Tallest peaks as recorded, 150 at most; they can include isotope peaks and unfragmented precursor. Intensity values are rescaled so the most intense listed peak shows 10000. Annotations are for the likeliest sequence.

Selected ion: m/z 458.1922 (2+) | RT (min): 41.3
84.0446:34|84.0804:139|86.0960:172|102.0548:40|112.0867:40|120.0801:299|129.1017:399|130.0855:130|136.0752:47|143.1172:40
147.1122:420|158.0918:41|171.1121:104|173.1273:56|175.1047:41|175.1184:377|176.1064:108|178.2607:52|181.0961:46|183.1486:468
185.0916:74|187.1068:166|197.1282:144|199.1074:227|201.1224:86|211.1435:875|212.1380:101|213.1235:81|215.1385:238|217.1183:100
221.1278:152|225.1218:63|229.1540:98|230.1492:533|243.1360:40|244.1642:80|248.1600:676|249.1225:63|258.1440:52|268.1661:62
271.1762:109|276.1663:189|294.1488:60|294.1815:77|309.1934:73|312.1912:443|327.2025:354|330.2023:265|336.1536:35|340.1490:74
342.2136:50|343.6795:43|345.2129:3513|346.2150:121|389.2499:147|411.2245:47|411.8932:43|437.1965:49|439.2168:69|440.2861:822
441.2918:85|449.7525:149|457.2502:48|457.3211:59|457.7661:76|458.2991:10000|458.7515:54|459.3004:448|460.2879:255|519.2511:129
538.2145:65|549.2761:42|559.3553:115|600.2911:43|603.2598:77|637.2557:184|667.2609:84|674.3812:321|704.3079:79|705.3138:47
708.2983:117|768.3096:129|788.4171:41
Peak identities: 147.1122 y1, 294.1488 y2, 538.2145 y4, 667.2609 y5, 768.3096 y6, 249.1225 b2, 129.1017 y1-H2O, 130.0855 y1-NH3, 230.1492 y2-CH4SO, 603.2598 y5-CH4SO, 704.3079 y6-CH4SO, 221.1278 a2, 84.0446 imm E-H2O, 84.0804 imm K-NH3, 102.0548 imm E, 120.0801 imm F, 705.3138 y6-CH4SO iso1
ID: FTEDEM[Oxidation]K
How sure: 80%

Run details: Experimental condition: organism: Saccharomyces cerevisiae. Protein digestion was performed with trypsin. Fragmentation type: HCD.